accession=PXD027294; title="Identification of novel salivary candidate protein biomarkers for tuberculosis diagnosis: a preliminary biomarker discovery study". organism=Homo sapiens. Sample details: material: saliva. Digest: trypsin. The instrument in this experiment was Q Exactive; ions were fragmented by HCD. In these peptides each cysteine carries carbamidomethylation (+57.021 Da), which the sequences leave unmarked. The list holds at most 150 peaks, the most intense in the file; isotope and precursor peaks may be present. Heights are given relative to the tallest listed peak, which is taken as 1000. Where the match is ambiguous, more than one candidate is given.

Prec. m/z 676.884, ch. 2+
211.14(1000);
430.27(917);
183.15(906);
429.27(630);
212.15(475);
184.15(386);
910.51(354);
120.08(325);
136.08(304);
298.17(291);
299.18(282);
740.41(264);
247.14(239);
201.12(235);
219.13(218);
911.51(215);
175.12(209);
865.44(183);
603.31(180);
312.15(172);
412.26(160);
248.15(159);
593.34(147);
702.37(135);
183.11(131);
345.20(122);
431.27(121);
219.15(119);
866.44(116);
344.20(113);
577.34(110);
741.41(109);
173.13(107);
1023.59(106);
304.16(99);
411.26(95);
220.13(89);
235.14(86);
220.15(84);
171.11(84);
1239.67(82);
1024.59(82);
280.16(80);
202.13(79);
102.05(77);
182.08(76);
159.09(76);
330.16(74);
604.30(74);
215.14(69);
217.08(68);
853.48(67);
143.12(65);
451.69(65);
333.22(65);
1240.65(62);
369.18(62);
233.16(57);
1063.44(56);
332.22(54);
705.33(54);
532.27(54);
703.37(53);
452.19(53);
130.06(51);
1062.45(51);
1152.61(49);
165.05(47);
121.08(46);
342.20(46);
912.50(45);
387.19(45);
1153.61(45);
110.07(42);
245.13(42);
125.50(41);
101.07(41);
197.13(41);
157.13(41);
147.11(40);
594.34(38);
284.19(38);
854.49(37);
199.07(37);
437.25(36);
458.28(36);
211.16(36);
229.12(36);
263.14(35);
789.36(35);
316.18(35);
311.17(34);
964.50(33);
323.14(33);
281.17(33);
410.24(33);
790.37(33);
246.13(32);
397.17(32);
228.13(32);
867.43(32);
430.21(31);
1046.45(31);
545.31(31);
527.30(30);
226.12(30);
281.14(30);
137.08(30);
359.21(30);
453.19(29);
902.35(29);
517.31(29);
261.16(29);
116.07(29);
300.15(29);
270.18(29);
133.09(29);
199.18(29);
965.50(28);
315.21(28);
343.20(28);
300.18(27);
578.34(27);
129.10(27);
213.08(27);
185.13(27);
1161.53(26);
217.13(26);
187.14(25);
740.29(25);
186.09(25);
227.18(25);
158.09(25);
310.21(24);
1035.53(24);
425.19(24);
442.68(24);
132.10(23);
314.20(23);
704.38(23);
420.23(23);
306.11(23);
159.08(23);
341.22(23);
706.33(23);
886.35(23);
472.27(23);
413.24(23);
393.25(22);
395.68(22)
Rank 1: ISELGIFGVYVR, 0.99
Calculated mass: 1351.7500 Da; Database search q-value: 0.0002; Protein match: Glutathione synthetase (GSS, P48637); Organism: Homo sapiens; Neutral mass: 1351.753 Da; Cleavage: one end was not made by the enzyme
Ion assignments:
102.05 → E immonium
120.08 → F immonium
121.08 → F immonium isotope
136.08 → Y immonium
137.08 → Y immonium isotope
158.09 → y1-NH3
173.13 → a2
175.12 → y1
183.11 → b2-H2O
201.12 → b2
202.13 → b2 isotope
284.19 → internal LGI
300.15 → internal ELG
312.15 → b3-H2O
330.16 → b3
387.19 → internal SELG
420.23 → y3-NH3
437.25 → y3
593.34 → y5
594.34 → y5 isotope
740.41 → y6
741.41 → y6 isotope
910.51 → y8
911.51 → y8 isotope
1023.59 → y9
1024.59 → y9 isotope
1239.67 → y11